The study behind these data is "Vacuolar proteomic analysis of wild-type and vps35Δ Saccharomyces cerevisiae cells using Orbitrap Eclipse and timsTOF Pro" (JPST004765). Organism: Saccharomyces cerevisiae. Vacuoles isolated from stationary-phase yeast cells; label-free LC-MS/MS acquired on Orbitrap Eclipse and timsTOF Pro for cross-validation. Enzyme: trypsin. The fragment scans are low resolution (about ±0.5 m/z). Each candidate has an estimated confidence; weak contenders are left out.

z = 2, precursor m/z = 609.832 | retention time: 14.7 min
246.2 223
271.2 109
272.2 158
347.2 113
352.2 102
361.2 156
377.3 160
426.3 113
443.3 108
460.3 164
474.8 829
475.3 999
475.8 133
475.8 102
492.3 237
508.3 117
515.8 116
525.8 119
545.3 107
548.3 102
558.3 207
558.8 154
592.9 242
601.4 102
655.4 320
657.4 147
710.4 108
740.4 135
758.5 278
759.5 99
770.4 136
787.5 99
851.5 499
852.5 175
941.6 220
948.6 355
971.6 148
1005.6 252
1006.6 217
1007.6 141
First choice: NVGPPVYM[Oxidation]VVK (99%)
Mods: oxidation on M8
Chemical formula: C56H91N13O15S
Theoretical neutral mass: 1217.6478 Da
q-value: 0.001
Cleavage: one end was not made by the enzyme
Order not fixed by the main ion series: N1-V2, P5-V6, M8-V9, V10-K11
Assigned peaks:
246.2 223 y2
271.2 109 b3
272.2 158 ?
347.2 113 ?
352.2 102 ?
361.2 156 ?
377.3 160 ?
426.3 113 y7++
443.3 108 ?
460.3 164 ?
474.8 829 y8++
475.3 999 ?
475.8 133 ?
475.8 102 ?
492.3 237 y4
508.3 117 ?
515.8 116 ?
525.8 119 ?
545.3 107 ?
548.3 102 ?
558.3 207 ?
558.8 154 ?
592.9 242 ?
601.4 102 ?
655.4 320 y5
657.4 147 ?
710.4 108 b7-NH3
740.4 135 ?
758.5 278 ?
759.5 99 ?
770.4 136 ?
787.5 99 ?
851.5 499 y7
852.5 175 y7 isotope
941.6 220 ?
948.6 355 y8
971.6 148 ?
1005.6 252 y9
1006.6 217 ?
1007.6 141 ?